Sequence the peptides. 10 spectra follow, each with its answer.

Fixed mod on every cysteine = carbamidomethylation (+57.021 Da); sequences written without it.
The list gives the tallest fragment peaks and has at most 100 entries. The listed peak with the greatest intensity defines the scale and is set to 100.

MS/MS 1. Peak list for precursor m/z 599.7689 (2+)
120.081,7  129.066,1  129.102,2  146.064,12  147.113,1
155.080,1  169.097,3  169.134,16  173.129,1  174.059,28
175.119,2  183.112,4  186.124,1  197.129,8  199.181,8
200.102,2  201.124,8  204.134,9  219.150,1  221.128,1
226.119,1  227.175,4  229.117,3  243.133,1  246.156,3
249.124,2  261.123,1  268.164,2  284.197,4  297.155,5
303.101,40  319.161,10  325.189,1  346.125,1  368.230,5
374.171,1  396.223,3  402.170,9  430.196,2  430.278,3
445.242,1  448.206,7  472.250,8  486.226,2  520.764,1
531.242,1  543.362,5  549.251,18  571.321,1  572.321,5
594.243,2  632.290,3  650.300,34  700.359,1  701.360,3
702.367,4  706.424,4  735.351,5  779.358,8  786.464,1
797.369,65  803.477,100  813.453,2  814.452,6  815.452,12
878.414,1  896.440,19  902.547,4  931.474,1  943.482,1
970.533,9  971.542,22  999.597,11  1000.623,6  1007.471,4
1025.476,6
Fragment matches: 147.113 (y1+ +K), 204.134 (y2+ +G), 319.161 (y3+ +D), 448.206 (y4+ +E), 549.251 (y5+ +T), 650.300 (y6+ +T), 797.369 (y7+ +F), 896.440 (y8+ +V), 1025.476 (y9+ +E), 174.059 (b1+ +(ac)-M), 303.101 (b2+ +E), 402.170 (b3+ +V), 129.102 (y1-H2O+), 186.124 (y2-H2O+), 430.196 (y4-H2O+), 531.242 (y5-H2O+), 632.290 (y6-H2O+), 779.358 (y7-H2O+), 1007.471 (y9-H2O+), 146.064 (a1+), 374.171 (a3+), 201.124 (int EV-CO), 221.128 (int FT-CO), 229.117 (int EV), 249.124 (int FT), 346.125 (int TED), 120.081 (Imm-F)
Best match: (ac)-MEVFTTEDGK, high
Molecular formula: C51H79N11O20S | Share of listed intensity explained: 50% | From protein: Uncharacterized protein LOC113498092 (LOC113498092, A0A7E5W1K9) | Position in protein: 1-10 | Neutral mass: 1197.523 Da

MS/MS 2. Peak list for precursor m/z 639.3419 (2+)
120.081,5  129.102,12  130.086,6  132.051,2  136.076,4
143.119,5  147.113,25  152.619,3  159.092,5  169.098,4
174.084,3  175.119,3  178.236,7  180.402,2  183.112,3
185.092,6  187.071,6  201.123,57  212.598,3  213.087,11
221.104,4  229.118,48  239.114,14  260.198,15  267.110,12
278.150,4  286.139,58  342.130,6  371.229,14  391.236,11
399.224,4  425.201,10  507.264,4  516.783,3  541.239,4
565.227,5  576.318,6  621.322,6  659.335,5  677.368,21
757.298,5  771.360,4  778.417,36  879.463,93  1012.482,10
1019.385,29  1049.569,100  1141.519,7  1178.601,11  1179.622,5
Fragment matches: 147.113 (y1+ +K), 278.150 (y2+ +M), 391.236 (y3+ +L), 576.318 (y5+ +NA), 677.368 (y6+ +T), 778.417 (y7+ +T), 879.463 (y8+ +T), 1049.569 (y10+ +GL), 1178.601 (y11+ +E), 229.118 (b2+ +VE), 286.139 (b3+ +G), 399.224 (b4+ +L), 129.102 (y1-H2O+), 130.086 (y1-NH3+), 201.123 (a2+), 371.229 (a4+), 187.071 (int EG)
Best match: VEGLTTTNALMK, high
Molecular formula: C54H96N14O19S | Share of listed intensity explained: 71% | Neutral mass: 1276.669 Da

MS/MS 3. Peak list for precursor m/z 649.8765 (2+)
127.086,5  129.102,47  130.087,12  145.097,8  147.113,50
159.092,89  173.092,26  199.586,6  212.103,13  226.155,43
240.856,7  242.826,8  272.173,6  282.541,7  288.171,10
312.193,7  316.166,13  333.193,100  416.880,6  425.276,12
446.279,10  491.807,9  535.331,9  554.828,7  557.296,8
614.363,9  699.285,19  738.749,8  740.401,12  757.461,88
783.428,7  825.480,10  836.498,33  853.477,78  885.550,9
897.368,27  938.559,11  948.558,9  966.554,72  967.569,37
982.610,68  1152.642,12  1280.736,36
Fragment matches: 147.113 (y1+ +K), 333.193 (y2+ +W), 446.279 (y3+ +I), 757.461 (y6+ +PTI), 885.550 (y7+ +K), 982.610 (y8+ +P), 491.807 (y8++), 535.331 (y9++ +S), 614.363 (y11++ +TG), 173.092 (b2+ +AT), 740.401 (b8+), 853.477 (b9+ +I), 966.554 (b10+ +I), 1152.642 (b11+ +W), 129.102 (y1-H2O+), 130.087 (y1-NH3+), 316.166 (y2-NH3+), 554.828 (y10-H2O++), 212.103 (b3-H2O+), 948.558 (b10-H2O+), 145.097 (a2+), 825.480 (a9+), 226.155 (int PK), 312.193 (int PTI), 425.276 (int PTII), 159.092 (Imm-W)
Best match: ATGSPKPTIIWK, high
Molecular formula: C61H99N15O16 | Share of listed intensity explained: 77% | From protein: Hemolin (LOC113500009, A0A7E5W7H7) | Position in protein: 909-920 | Neutral mass: 1297.738 Da

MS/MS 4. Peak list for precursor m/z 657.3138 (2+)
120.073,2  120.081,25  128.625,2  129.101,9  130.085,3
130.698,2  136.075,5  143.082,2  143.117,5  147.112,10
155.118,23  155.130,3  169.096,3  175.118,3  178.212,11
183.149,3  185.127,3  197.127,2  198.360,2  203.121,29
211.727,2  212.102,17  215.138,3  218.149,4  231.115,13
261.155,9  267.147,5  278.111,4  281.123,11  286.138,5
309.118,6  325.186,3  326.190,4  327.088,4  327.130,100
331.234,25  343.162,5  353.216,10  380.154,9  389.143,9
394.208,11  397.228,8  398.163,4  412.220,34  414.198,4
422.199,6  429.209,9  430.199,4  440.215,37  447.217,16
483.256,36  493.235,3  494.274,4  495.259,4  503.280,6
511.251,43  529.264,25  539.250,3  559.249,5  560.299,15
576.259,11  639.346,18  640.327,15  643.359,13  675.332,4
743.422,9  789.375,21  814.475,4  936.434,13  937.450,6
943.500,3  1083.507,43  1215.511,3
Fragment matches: 147.112 (y1+ +K), 261.155 (y2+ +N), 447.217 (y4+ +GE), 576.259 (y5+ +E), 675.332 (y6+ +V), 789.375 (y7+ +N), 936.434 (y8+ +F), 1083.507 (y9+ +F), 231.115 (b2+ +VM), 129.101 (y1-H2O+), 130.085 (y1-NH3+), 429.209 (y4-H2O+), 203.121 (a2+), 286.138 (int VEG), 343.162 (int NVE), 120.081 (Imm-F)
Best match: VMFFNVEGENK, high
Molecular formula: C59H88N14O18S | Share of listed intensity explained: 27% | From protein: Beta-lactamase-like protein 2 homolog (LOC113501039, A0A7E5WBM1) | Position in protein: 272-282 | Neutral mass: 1312.613 Da

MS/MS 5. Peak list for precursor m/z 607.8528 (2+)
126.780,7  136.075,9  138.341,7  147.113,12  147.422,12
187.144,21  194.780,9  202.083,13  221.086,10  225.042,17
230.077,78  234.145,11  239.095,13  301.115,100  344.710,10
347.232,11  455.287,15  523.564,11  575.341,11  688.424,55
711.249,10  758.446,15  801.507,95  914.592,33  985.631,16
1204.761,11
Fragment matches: 147.113 (y1+ +K), 234.145 (y2+ +S), 347.232 (y3+ +I), 575.341 (y5+ +EV), 688.424 (y6+ +L), 801.507 (y7+ +L), 914.592 (y8+ +L), 985.631 (y9+ +A), 230.077 (b2+ +ND), 301.115 (b3+ +A), 202.083 (a2+), 455.287 (int LLEV)
Best match: NDALLLEVISK, high
Molecular formula: C54H95N13O18 | Share of listed intensity explained: 74% | From protein: DALR anticodon-binding domain-containing protein 3 (LOC113499931, A0A7E5W758) | Position in protein: 64-74 | Neutral mass: 1213.691 Da

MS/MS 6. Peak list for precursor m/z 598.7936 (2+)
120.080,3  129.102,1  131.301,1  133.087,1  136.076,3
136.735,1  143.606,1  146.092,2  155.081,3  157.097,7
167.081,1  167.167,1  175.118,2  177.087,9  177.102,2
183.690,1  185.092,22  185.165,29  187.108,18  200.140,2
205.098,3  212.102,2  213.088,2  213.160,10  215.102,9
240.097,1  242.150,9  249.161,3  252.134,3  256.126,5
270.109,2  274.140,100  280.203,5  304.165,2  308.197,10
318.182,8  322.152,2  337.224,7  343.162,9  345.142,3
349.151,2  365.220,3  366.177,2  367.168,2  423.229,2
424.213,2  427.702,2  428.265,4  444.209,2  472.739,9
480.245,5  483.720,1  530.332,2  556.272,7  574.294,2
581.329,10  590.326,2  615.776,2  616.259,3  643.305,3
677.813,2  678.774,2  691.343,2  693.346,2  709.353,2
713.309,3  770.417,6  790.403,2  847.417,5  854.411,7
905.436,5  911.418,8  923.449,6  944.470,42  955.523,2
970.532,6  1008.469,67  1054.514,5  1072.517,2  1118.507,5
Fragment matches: 177.087 (y2+ +SA), 274.140 (y3+ +P), 581.329 (y6+ +PPL), 215.102 (b2+ +DV), 343.162 (b3+ +Q), 444.209 (b4+ +T), 616.259 (b6+ +DG), 713.309 (b7+ +P), 923.449 (b9+ +PL), 256.126 (y3-H2O+), 905.436 (b9-H2O+), 187.108 (a2+), 252.134 (int GPP), 270.109 (int DGP), 308.197 (int PPL), 345.142 (int QTD), 365.220 (int GPPL)
Best match: DVQTDGPPLPSA, high
Molecular formula: C51H81N13O20 | Share of listed intensity explained: 36% | From protein: FGFR1 oncogene partner 2 homolog (LOC113508505, A0A7E5X2F0) | Position in protein: 198-209 | Neutral mass: 1195.573 Da

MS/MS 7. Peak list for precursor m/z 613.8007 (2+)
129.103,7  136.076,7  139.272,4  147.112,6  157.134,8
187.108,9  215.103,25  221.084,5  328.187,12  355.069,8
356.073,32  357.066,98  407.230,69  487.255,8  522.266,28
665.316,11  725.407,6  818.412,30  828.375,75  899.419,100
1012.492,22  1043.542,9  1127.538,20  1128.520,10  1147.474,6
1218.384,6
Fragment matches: 147.112 (y1+ +K), 407.230 (y3+ +PY), 665.316 (y5+ +EE), 828.375 (y6+ +Y), 899.419 (y7+ +A), 1012.492 (y8+ +I), 1127.538 (y9+ +D), 215.103 (b2+ +VD), 328.187 (b3+ +I), 129.103 (y1-H2O+), 187.108 (a2+), 136.076 (Imm-Y)
Best match: VDIAYEEPYK, high
Molecular formula: C57H83N11O19 | Share of listed intensity explained: 58% | From protein: 5-aminolevulinate synthase (LOC113500512, A0A7E5W9I1) | Position in protein: 492-501 | Neutral mass: 1225.587 Da

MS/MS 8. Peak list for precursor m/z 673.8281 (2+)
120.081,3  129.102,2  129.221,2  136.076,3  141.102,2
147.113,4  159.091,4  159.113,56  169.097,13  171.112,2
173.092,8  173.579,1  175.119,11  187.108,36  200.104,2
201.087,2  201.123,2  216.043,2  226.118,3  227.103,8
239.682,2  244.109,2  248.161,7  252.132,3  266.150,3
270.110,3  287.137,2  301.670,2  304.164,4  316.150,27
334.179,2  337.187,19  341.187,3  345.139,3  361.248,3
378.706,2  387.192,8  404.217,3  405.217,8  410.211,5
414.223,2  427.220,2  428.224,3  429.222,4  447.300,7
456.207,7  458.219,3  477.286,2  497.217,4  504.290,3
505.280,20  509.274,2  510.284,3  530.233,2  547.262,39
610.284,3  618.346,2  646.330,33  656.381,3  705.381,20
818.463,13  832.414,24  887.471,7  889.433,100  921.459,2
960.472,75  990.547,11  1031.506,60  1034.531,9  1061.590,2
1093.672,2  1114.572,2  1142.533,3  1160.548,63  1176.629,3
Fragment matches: 175.119 (y1+ +R), 304.164 (y2+ +E), 547.262 (y4+ +GW), 646.330 (y5+ +V), 832.414 (y6+ +W), 889.433 (y7+ +G), 960.472 (y8+ +A), 1031.506 (y9+ +A), 1160.548 (y10+ +E), 187.108 (b2+ +SV), 316.150 (b3+ +E), 387.192 (b4+ +A), 458.219 (b5+ +A), 287.137 (y2-NH3+), 530.233 (y4-NH3+), 1142.533 (y10-H2O+), 169.097 (b2-H2O+), 159.113 (a2+), 173.092 (int EA-CO), 200.104 (int AAG), 201.087 (int EA), 244.109 (int GW), 159.091 (Imm-W)
Best match: SVEAAGWVGWER, high
Molecular formula: C61H87N17O18 | Share of listed intensity explained: 71% | From protein: Ubiquitin-like modifier-activating enzyme ATG7 (LOC113503546, A0A7E5WKR8) | Position in protein: 157-168 | Neutral mass: 1345.642 Da

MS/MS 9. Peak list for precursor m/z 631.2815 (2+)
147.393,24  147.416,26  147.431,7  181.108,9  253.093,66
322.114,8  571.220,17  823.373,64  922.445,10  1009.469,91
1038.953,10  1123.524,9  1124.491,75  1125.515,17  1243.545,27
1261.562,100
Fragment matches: 823.373 (y8+), 922.445 (y9+ +V), 1009.469 (y10+ +S), 1124.491 (y11+ +D), 253.093 (b2+ +HD), 322.114 (b3-H2O+), 1261.562 (precursor+)
Best match: HDSVSWSGSGSR, fairly high
Molecular formula: C51H76N18O20 | Share of listed intensity explained: 74% | From protein: CLIP-associating protein isoform X1 (LOC113500354, A0A7E5W8E6) | Position in protein: 797-808 | Neutral mass: 1260.548 Da

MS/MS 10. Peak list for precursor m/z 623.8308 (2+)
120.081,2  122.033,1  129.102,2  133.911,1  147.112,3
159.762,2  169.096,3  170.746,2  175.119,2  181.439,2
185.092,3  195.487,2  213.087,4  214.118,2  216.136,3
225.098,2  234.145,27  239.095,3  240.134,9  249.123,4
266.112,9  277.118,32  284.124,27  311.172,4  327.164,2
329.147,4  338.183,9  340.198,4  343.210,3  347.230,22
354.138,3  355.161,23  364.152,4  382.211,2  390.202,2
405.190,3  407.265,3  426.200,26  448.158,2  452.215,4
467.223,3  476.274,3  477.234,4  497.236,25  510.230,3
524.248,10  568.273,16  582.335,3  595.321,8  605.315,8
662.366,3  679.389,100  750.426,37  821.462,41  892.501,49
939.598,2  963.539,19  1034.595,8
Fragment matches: 175.119 (y1+ +R), 343.210 (y3+ +PA), 582.335 (y6+ +PAA), 679.389 (y7+ +P), 340.198 (y7++), 750.426 (y8+ +A), 821.462 (y9+ +A), 892.501 (y10+ +A), 963.539 (y11+ +A), 213.087 (b2+ +DP), 284.124 (b3+ +A), 355.161 (b4+ +A), 426.200 (b5+ +A), 497.236 (b6+ +A), 568.273 (b7+ +A), 662.366 (y7-NH3+), 266.112 (b3-H2O+), 185.092 (a2+), 327.164 (a4+), 169.096 (int PA), 214.118 (int AAA), 240.134 (int PAA), 311.172 (int PAAA), 382.211 (int PAAAA)
Best match: DPAAAAAPPAAPAR, high
Molecular formula: C54H87N17O17 | Share of listed intensity explained: 68% | From protein: Bumetanide-sensitive sodium-(Potassium)-chloride cotransporter (LOC113503510, A0A7E5WKW8) | Position in protein: 923-936 | Neutral mass: 1245.647 Da

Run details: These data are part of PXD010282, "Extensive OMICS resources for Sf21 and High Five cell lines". The study covers Spodoptera frugiperda and Trichoplusia ni. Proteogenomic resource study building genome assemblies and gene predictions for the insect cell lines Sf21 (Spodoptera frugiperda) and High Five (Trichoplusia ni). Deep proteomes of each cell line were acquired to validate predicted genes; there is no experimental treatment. Peptides were generated by digestion with trypsin. The peak lists were processed by MaxQuant, which moves fragments of known charge to their 1+ m/z.